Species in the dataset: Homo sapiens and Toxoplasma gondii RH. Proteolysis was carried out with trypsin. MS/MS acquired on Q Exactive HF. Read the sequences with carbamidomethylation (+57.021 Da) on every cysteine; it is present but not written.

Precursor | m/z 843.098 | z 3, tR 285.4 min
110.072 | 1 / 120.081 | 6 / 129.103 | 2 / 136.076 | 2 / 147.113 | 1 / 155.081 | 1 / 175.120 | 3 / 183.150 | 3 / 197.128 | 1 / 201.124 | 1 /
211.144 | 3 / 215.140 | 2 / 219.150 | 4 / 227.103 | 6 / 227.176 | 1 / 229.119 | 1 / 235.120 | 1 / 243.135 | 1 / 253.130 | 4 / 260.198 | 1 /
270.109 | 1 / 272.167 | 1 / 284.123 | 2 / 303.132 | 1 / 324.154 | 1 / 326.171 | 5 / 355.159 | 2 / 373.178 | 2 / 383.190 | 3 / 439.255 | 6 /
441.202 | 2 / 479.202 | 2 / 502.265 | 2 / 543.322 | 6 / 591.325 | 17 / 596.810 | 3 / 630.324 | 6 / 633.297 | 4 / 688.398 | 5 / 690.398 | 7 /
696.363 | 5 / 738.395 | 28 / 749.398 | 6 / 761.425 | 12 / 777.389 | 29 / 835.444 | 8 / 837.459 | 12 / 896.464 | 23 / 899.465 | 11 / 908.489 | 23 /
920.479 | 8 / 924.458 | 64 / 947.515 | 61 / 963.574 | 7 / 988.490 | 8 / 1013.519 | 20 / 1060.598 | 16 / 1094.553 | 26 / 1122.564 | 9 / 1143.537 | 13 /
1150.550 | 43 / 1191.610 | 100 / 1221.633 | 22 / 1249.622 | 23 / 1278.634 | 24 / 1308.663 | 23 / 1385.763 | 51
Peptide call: RGESSLFFPEVSPGEAVFPFATR, 99%
Modified residues: none
Molecular formula: C117H171N29O34
Calculated mass: 2526.2543 Da
Share of listed intensity explained: 61%
Bond coverage: 12 of 22
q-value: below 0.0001
Protein: Putative transmembrane protein (BN1205_053030, B9QHE6)
Position in protein: 655-677
Measured neutral mass: 2526.272 Da
Residues the ladder does not order: R1-L6, P9-E10, G14-E15, P19-T22
Peak annotations: 120.081 [F immonium]; 155.081 [PG internal]; 175.120 [y1]; 201.124 [SL internal]; 227.103 [PE internal]; 229.119 [EV internal]; 284.123 [PGE internal]; 326.171 [PEV internal]; 355.159 [PGEA internal]; 591.325 [y5]; 630.324 [b6]; 738.395 [y6]; 749.398 [a7]; 777.389 [b7]; 837.459 [y7]; 896.464 [a8]; 908.489 [y8]; 924.458 [b8]; 1094.553 [y10]; 1122.564 [a10]; 1150.550 [b10]; 1191.610 [y11]; 1221.633 [a11]; 1249.622 [b11]; 1278.634 [y12]